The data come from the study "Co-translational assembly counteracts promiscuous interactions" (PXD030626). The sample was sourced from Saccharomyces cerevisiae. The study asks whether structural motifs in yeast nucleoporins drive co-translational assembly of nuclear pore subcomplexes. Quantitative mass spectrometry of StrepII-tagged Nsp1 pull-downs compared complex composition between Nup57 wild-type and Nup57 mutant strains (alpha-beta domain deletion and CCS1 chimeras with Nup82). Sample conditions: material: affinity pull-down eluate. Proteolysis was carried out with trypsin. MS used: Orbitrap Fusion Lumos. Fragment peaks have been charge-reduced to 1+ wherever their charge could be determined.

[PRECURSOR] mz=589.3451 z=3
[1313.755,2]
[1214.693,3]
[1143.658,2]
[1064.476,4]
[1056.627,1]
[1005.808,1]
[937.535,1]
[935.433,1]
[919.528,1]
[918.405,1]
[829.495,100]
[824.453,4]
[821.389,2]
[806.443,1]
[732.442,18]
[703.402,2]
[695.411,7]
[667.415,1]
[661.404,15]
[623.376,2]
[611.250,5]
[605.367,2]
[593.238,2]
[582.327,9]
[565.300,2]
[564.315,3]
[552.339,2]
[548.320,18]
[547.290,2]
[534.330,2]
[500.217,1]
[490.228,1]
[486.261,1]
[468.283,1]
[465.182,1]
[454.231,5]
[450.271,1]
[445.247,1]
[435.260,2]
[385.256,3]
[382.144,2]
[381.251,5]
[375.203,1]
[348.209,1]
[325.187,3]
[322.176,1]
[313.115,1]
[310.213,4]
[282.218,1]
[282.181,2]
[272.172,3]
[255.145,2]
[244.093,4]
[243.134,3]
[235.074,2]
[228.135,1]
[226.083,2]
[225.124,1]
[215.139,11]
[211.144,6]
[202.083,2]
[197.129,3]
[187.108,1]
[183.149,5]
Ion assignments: [(183.149, "IP-CO internal"), (202.083, "SN internal"), (211.144, "IP internal"), (215.139, "a2+"), (225.124, "b2-H2O+"), (228.135, "NI internal"), (243.134, "b2+"), (255.145, "y2-NH3+"), (272.172, "y2+"), (282.181, "IPA internal"), (310.213, "PLV internal"), (322.176, "b3-H2O+"), (325.187, "NIP internal"), (381.251, "PLVA internal"), (385.256, "y3+"), (435.260, "b4-H2O+"), (445.247, "PAIY internal"), (468.283, "PLVAS internal"), (534.330, "b5-H2O+"), (548.320, "y4+"), (552.339, "b5+"), (582.327, "PLVASN internal"), (605.367, "b6-H2O+"), (623.376, "b6+"), (661.404, "y5+"), (732.442, "y6+"), (806.443, "b8-H2O+"), (824.453, "b8+"), (829.495, "y7+"), (919.528, "b9-H2O+"), (937.535, "b9+"), (1056.627, "y9+"), (1143.658, "y10+"), (1214.693, "y11+"), (1313.755, "y12+")]
Putative peptide: EIPLVASNIPAIYLPR [99%]
PTMs: none | Error: -0.2 ppm | Bond coverage: 12 of 15 | Taxon: Saccharomyces cerevisiae | Observed mass: 1765.013 Da